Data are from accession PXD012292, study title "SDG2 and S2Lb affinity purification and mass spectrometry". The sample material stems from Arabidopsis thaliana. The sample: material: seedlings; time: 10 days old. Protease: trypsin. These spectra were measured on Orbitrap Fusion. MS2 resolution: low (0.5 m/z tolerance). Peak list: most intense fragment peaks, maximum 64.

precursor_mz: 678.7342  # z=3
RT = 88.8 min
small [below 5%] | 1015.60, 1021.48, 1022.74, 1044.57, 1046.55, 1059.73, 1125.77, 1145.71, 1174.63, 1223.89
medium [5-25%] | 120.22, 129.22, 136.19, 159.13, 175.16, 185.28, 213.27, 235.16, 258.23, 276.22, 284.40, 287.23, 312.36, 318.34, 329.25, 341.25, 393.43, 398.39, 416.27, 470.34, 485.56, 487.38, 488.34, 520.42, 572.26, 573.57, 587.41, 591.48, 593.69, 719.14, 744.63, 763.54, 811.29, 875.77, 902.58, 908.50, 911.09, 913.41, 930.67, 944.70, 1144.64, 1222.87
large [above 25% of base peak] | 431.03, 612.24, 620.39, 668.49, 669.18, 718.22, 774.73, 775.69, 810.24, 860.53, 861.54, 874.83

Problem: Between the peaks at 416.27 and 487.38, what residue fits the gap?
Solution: The match is alanine (A): gap 71.11, residue mass 71.04.

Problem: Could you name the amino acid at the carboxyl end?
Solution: R, arginine.

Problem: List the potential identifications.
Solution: SAQEAIVLPPFVALAVRPR (0.99)

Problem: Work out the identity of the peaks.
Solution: 120.22: F immonium, 159.13: b2, 175.16: y1, 287.23: b3, 398.39: b4-H2O, 416.27: b4, 470.34: b5-NH3, 487.38: b5, 612.24: y11 2+, 668.49: y12 2+, 718.22: y13 2+, 774.73: y14 2+, 810.24: y15 2+, 874.83: y16 2+, 930.67: b18 2+, 1125.77: y10, 1222.87: y11, 1223.89: y11 isotope